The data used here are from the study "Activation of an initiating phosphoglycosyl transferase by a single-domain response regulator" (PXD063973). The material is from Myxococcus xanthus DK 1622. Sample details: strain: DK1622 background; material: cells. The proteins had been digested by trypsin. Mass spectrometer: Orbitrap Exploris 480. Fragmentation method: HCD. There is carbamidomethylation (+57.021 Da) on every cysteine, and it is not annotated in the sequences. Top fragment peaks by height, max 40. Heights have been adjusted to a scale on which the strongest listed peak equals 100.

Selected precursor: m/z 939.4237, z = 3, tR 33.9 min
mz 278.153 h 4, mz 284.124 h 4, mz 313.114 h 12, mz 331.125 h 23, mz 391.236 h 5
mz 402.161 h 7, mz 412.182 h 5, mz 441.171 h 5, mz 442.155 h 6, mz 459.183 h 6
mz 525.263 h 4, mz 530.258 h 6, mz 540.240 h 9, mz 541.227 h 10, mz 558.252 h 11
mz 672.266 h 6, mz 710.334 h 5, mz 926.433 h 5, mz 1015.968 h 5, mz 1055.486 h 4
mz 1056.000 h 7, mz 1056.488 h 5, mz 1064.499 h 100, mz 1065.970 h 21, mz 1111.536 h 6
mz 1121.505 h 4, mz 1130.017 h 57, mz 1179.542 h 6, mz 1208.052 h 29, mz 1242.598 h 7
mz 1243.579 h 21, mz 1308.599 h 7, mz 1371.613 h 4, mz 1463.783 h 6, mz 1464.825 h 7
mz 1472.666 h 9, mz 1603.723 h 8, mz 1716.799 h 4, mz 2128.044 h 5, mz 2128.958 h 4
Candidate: NSEAGVMPGEQLMTEMGKYNEELMK [99%]
Modifications: none; Chemical formula: C117H190N30O42S4; Calculated monoisotopic mass: 2815.2537 Da; Explained intensity: 85%; Protein: DGPF domain protein (MXAN_6510, Q1CY90); Observed mass: 2815.249 Da; Stretches of unproven order: N1-E3, G9-Q11, G17-K18, Y19-E22, M24-K25
Matched peaks: 278.153: y2 | 391.236: y3 | 926.433: y7 | 1111.536: y9 | 1242.598: y10 | 1371.613: y11 | 1472.666: y12 | 1603.723: y13 | 1716.799: y14 | 1015.968: y17^2+ | 1064.499: y18^2+ | 1130.017: y19^2+ | 1179.542: y20^2+ | 1208.052: y21^2+ | 1243.579: y22^2+ | 331.125: b3 | 402.161: b4 | 459.183: b5 | 558.252: b6 | 1055.486: y18-18^2+ | 1121.505: y19-17^2+ | 313.114: b3-18 | 441.171: b5-18 | 442.155: b5-17 | 540.240: b6-18 | 541.227: b6-17 | 672.266: b7-17 | 530.258: a6 | 284.124: internal-PGE | 412.182: internal-PGEQ | 525.263: internal-PGEQL